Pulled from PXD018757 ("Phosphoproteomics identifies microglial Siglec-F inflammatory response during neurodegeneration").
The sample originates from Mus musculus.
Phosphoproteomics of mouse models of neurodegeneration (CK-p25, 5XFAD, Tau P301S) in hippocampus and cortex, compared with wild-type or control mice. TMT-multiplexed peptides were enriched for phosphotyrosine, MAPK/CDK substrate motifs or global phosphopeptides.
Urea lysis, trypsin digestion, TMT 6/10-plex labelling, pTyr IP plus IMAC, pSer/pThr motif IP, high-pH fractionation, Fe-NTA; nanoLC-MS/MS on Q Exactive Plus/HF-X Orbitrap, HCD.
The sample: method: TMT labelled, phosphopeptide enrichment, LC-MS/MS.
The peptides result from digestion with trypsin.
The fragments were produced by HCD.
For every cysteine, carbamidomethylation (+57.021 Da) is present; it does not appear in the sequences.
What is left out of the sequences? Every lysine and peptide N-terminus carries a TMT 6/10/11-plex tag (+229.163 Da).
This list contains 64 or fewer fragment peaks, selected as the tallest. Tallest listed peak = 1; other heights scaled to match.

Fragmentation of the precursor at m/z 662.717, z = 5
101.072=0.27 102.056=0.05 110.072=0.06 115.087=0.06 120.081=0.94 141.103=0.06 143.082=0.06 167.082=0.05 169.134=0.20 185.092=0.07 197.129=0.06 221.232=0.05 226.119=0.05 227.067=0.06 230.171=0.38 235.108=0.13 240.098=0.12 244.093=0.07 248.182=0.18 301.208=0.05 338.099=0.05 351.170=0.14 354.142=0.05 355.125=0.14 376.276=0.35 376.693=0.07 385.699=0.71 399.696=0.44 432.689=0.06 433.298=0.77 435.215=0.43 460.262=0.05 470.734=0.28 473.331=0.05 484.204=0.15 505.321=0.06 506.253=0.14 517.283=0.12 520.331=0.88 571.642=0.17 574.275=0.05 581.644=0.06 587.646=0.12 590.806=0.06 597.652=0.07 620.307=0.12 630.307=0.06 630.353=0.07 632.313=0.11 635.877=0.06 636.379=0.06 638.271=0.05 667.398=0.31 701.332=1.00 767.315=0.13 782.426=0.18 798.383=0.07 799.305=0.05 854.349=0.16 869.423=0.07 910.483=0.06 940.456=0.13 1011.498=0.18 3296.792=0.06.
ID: TEGDS(+79.97)PAAALSPQM(+15.99)HQEPVQQDFSGK (prob. 99%)
Modified residues: phosphorylation on S5 and oxidation on M14
Explained intensity: 61%
Bonds covered: 10 of 25
Source protein: Ankyrin-2 (Ank2, Q8C8R3)
Position in protein: 3682-3707
Species: Mus musculus
Observed mass: 3308.549 Da
Order taken from the database: T1-E2, P6-Q20
Fragment annotation: imm. Q (101.07), imm. E (102.06), imm. H (110.07), internal AA-CO (115.09), imm. F (120.08), internal AA (143.08), internal SP-H2O (167.08), internal PV-CO (169.13), internal SP (185.09), internal PV (197.13), internal PQ (226.12), whole tag (230.17), internal FS (235.11), internal QD (244.09), y1 (376.28), y2 (433.30), b2 (460.26), b3 (517.28), y3 (520.33), b4 (632.31), internal PQM(+15.99)HQ (638.27), y4 (667.40), b5-H3PO4 (701.33), internal PQM(+15.99)HQE (767.32), y5 (782.43), b6-H3PO4 (798.38), b5 (799.31), b7-H3PO4 (869.42), y6 (910.48), b8-H3PO4 (940.46), b9-H3PO4 (1011.50)